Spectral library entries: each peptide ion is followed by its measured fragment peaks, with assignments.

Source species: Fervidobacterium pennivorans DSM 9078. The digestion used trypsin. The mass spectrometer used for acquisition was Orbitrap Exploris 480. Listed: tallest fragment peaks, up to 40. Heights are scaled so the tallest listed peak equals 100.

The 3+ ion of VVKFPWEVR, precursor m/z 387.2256
  120.0809 = 34 "immonium F"
  129.1021 = 100
  130.0645 = 9
  130.0860 = 4
  136.0753 = 8
  159.0916 = 10 "immonium W"
  171.1490 = 27 "a2"
  175.1189 = 12 "y1"
  183.1489 = 4
  201.1230 = 5
  226.5331 = 18
  226.5648 = 38
  228.1714 = 13 "internal VK"
  231.1505 = 6
  258.1608 = 6
  274.1869 = 24 "y2"
  276.1718 = 7 "internal KF"
  284.1392 = 6 "internal PW"
  304.1653 = 12
  335.1900 = 4
  343.6839 = 11 "y5^2+"
  375.2374 = 8 "internal VKF"
  403.2298 = 17 "y3"
  413.1857 = 4
  481.2650 = 6 "y7^2+"
  531.3094 = 4
  589.3083 = 15 "y4"
  662.3599 = 6
  686.3619 = 73 "y5"
  833.4316 = 35 "y6"
How sure: firm

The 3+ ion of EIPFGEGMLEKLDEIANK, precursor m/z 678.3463
  120.0806 = 31 "immonium F"
  129.1020 = 53 "y1-H2O"
  136.0756 = 9
  147.1125 = 19 "y1"
  186.1233 = 18
  187.0705 = 14 "internal GE"
  197.1278 = 22
  215.1388 = 100 "a2"
  217.1334 = 52 "internal PF-CO"
  219.1493 = 9
  226.5374 = 19
  226.5693 = 17
  233.1644 = 11
  243.1331 = 20 "b2"
  245.1286 = 16 "internal PF"
  247.1443 = 12
  261.1571 = 25 "y2"
  286.1394 = 43
  332.1928 = 14 "y3"
  363.1866 = 15
  431.1927 = 11 "internal PFGE"
  433.2067 = 17
  442.2766 = 14
  494.2275 = 13
  565.2642 = 19
  597.6380 = 24 "y16^3+"
  680.8572 = 9 "y12^2+"
  689.3480 = 11 "y6"
  712.3318 = 38 "b7-H2O"
  773.8917 = 38 "y14^2+"
  802.4207 = 15 "y7"
  811.4006 = 60
  847.4263 = 32 "y15^2+"
  861.3817 = 10 "b8"
  895.9565 = 23 "y16^2+"
  924.4860 = 41
  930.5225 = 12 "y8"
  1059.5653 = 12 "y9"
  1071.5520 = 34
  1172.6431 = 10 "y10"
How sure: firm